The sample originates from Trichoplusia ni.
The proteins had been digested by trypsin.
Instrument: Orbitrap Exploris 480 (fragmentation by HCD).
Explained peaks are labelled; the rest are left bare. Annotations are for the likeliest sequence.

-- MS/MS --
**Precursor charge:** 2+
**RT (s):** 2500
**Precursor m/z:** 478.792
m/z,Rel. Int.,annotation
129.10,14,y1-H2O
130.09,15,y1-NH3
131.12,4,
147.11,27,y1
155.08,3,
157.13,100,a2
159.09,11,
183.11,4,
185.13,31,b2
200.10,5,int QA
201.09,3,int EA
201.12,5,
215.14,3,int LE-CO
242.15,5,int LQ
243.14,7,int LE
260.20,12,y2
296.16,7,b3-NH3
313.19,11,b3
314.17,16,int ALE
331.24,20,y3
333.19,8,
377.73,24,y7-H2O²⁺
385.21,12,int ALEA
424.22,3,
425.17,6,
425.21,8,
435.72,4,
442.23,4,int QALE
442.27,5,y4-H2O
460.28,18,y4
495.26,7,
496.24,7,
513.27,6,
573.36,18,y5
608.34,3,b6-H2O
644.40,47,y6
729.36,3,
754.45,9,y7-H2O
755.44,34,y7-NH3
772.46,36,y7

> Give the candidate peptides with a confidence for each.
ALQALEALK
Assignment confidence: 0.99